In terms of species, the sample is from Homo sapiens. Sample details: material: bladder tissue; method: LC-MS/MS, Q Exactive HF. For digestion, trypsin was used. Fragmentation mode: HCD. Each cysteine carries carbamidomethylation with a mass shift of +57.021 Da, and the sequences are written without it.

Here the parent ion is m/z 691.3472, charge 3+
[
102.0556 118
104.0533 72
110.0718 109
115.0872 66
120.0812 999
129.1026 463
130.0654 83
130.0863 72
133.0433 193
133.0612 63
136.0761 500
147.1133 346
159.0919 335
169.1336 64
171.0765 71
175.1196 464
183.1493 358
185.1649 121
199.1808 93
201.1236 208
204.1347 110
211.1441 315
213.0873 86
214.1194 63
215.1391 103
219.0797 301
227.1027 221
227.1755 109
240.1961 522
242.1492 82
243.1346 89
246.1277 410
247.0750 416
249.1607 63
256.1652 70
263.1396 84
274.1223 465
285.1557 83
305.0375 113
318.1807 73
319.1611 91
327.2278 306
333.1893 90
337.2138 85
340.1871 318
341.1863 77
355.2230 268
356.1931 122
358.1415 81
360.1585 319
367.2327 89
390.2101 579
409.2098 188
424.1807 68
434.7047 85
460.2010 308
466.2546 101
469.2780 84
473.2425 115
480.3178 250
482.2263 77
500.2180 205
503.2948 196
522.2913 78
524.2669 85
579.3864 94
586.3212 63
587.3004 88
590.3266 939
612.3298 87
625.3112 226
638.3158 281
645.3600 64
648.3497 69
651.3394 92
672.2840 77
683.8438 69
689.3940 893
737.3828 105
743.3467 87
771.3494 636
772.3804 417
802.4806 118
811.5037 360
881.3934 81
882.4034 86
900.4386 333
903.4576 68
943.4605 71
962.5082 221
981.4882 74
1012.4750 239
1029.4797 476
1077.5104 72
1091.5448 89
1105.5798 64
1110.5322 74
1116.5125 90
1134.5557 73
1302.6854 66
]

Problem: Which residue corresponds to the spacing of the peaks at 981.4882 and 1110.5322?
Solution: Delta = 129.0440; match: glutamate (E) (residue mass 129.0426).

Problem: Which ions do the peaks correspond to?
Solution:
175.1196 y1+
333.1893 y3+
390.2101 y4+
503.2948 y5+
590.3266 y6+
689.3940 y7+
802.4806 y8+
962.5082 y9+
1091.5448 y10+
274.1223 b2+
460.2010 b3+
672.2840 b5+
771.3494 b6+
981.4882 b8+
1110.5322 b9+
473.2425 y9-NH3++
133.0433 a1+
246.1277 a2+
340.1871 internal PLE
409.2098 internal PDVP
500.2180 internal PLEC
522.2913 internal PDVPL
651.3394 internal PDVPLE
102.0556 imm(E)
159.0919 imm(W)

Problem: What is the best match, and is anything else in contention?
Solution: CLWPDVPLECIVSLGTGR, probability 99%

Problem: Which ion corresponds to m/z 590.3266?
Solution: The m/z 590.3266 peak is y6+, meaning the last 6 residues (SLGTGR), charge 1+.

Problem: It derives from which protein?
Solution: Calcium-independent phospholipase A2-gamma (PNPLA8, Q9NP80), residues 645 to 662.

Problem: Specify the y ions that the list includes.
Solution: y1, y3, y4, y5, y6, y7, y8, y9 and y10.